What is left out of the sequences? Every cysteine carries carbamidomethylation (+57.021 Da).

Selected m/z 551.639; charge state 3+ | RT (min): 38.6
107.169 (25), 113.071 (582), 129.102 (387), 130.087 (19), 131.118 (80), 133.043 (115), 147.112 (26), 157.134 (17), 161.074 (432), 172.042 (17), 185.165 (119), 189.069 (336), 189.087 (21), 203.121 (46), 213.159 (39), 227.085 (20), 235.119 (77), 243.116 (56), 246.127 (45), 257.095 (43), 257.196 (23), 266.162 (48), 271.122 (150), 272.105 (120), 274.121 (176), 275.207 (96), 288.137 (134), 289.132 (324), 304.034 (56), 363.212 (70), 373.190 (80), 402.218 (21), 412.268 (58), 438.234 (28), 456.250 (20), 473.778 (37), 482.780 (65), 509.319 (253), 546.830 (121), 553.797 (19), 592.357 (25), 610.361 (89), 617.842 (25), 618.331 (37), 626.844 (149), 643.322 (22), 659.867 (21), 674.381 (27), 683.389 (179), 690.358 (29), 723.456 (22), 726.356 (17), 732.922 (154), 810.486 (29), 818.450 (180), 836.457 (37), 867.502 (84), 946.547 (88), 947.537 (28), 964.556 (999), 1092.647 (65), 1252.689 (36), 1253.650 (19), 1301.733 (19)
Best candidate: GMVLCKPGSITPHKK
Est. probability: 0.99
Modifications: only the fixed ones
Share of listed intensity explained: 76%
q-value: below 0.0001
Source protein: Elongation factor Tu (tuf, A0AAI8QHM7)
Location: 295-309
Organism: Helicobacter cinaedi
Precursor neutral mass: 1651.895 Da
Fragment assignments:
964.556: y9
161.074: a2
129.102: y1-18
189.069: b2
289.132: int CK
509.319: y4
683.389: y12^2+
274.121: int LC
732.922: y13^2+
626.844: y11^2+
288.137: b3
546.830: y10^2+
185.165: int VL-28
133.043: C(cam) immonium
275.207: y2
610.361: y5
946.547: y9-18
867.502: y8
373.190: int VLC
235.119: int PH
363.212: int PHK
1092.647: y10
482.780: y9^2+
412.268: y3
266.162: int HK
246.127: int LC-28
213.159: int VL
473.778: y9-18^2+
618.331: y11-17^2+
1252.689: y11
810.486: y7
947.537: y9-17
674.381: y12-18^2+
147.112: y1
592.357: y5-18
617.842: y11-18^2+
257.196: y2-18
723.456: y6
402.218: int LCK
130.087: y1-17

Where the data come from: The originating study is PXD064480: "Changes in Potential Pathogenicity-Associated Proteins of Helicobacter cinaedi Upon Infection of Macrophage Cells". Taxon: Helicobacter cinaedi CCUG 18818 = ATCC BAA-847. Bacterial cells lysed in SDS/urea, reduced with DTT, alkylated with iodoacetamide, trypsin digested, StageTip desalted; nanoLC on 50 cm C18 column, Q Exactive HF-X DDA top-15 HCD; Mascot and X! Tandem search. Sample details: strain: ATCC BAA-847. Proteins were subjected to digestion with trypsin.